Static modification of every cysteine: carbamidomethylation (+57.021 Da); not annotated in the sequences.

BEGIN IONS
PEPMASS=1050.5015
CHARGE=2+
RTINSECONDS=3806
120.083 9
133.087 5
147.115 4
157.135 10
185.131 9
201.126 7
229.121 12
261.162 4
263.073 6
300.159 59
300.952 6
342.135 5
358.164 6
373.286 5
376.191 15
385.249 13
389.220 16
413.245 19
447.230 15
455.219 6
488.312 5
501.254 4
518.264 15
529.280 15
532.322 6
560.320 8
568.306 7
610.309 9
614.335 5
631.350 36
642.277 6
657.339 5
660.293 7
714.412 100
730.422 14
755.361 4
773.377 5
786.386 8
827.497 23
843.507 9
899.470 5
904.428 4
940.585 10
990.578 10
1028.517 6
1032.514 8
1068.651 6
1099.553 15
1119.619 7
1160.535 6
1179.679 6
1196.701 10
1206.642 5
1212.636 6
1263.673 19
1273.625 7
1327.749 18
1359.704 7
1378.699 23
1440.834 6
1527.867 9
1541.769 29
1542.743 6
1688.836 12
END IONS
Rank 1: M(ox)DTFTEFIAEIEQPEQR [fairly confident]
Mods: oxidation on M1
Formula: C91H138N22O33S
Calculated mass: 2098.9517 Da
Error: +17.5 ppm
Bonds covered: 9 of 16
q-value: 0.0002
Source protein: Iron chaperone (RAK27_13190, A0AAW9K781)
Order taken from the database: M1-D2, T3-E6, P14-R17
Peak labels:
120.083,immonium F
263.073,b2
529.280,y4
657.339,y5
786.386,y6
899.470,y7
1028.517,y8
1099.553,y9
1212.636,y10
1359.704,y11

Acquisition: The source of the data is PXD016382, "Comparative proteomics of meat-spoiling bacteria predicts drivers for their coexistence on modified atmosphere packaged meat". Sample details: material: bacterial cells; medium: meat simulation medium; time: exponential growth phase. Digestion: trypsin. Note that the data were acquired on Q Exactive HF-X with HCD fragmentation.